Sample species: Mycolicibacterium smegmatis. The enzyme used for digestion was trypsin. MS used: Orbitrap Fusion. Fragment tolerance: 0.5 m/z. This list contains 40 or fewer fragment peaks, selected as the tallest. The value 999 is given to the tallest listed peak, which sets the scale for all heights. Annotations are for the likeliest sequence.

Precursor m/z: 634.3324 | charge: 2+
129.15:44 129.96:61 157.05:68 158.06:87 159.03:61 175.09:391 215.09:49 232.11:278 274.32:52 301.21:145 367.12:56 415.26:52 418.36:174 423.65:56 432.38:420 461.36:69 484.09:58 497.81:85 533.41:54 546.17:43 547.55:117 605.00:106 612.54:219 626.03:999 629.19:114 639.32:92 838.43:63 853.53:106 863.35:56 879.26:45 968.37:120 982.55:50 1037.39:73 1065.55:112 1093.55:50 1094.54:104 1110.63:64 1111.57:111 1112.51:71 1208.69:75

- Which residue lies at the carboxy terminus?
  Arginine, R.

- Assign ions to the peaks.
  175.09 [y1 +R]; 274.32 [y2 +V]; 639.32 [y5 +PHM]; 853.53 [y7 +LT]; 982.55 [y8 +E]; 1111.57 [y9 +E]; 415.26 [b3 +REE]; 629.19 [b5 +LT]; 863.35 [b7 +PH]; 432.38 [b7++]; 497.81 [b8++ +M]; 157.05 [y1-H2O]; 158.06 [y1-NH3]; 418.36 [y7-H2O++]; 1094.54 [y9-NH3]; 129.15 [a1]; 1065.55 [a9]; 547.55 [b9++ or y9-H2O++]; 1112.51 [y9 M+1]

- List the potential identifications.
  REELTPHMVR
How sure: almost certain

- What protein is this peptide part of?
  Siderophore-interacting protein (MSMEI_2452, I7FBN4), residues 14 to 23.

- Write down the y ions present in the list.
  y1, y2, y5, y7, y8 and y9.

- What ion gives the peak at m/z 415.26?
  It is b3 at m/z 415.26: the first 3 residues (REE), charge 1+.